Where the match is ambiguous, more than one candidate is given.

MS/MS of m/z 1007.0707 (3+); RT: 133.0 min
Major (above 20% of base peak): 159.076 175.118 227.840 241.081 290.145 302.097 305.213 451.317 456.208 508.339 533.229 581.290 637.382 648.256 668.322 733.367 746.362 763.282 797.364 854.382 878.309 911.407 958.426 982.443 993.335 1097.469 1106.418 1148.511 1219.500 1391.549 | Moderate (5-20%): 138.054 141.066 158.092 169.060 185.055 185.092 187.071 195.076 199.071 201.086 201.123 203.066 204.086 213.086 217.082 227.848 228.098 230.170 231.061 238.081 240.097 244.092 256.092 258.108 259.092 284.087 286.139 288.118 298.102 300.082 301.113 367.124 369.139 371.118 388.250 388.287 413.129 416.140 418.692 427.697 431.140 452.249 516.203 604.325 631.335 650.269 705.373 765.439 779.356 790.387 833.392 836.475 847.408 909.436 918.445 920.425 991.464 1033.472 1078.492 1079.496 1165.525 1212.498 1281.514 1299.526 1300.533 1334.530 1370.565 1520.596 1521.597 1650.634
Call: [TMTpro]-M[Oxidation]ESEGGADDSAEEGDLLDDDDNEDR (confident, 99%)
Theoretical neutral mass: 3018.1965 Da
Mass error: -2.0 ppm
Explained intensity: 63%
Backbone bonds with an ion: 23 of 24
Organism: Homo sapiens
Neutral mass: 3018.190 Da
Residues the ladder does not order: N22-E23
Identified fragments: 141.07: SA-18 internal, 158.09: y1-17, 159.08: SA internal, 169.06: EG-18 internal, 175.12: y1, 185.06: DS-18 internal, 187.07: EG internal, 199.07: ES-18 internal, 201.09: AE internal, 203.07: DS internal, 217.08: ES internal, 231.06: DD internal, 241.08: EE-18 internal, 244.09: NE internal, 259.09: EE internal, 286.14: GDL internal, 288.12: SAE internal, 290.15: y2, 301.11: GGAD internal, 302.10: ADD internal, 305.21: whole tag, 431.14: EEGD internal, 452.25: b1, 516.20: y4-17, 533.23: y4, 581.29: b2, 604.33: b3-64, 648.26: y5, 668.32: b3, 733.37: b4-64, 763.28: y6, 779.36: b4-18, 790.39: b5-64, 797.36: b4, 847.41: b6-64, 854.38: b5, 878.31: y7, 911.41: b6, 918.45: b7-64, 982.44: b7, 993.34: y8, 1033.47: b8-64, 1097.47: b8, 1106.42: y9, 1212.50: b9, 1219.50: y10, 1281.51: b10-18, 1299.53: b10, 1300.53: b10 iso1, 1334.53: y11, 1370.57: b11, 1391.55: y12, 1520.60: y13, 1521.60: y13 iso1

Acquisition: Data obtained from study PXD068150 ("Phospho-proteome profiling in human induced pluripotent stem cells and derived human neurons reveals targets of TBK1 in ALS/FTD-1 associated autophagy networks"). The sample analysed here came from Homo sapiens. Experimental condition: method: TMTpro 18-plex, Orbitrap HCD MS2. Digest: trypsin. Which fragmentation method? HCD.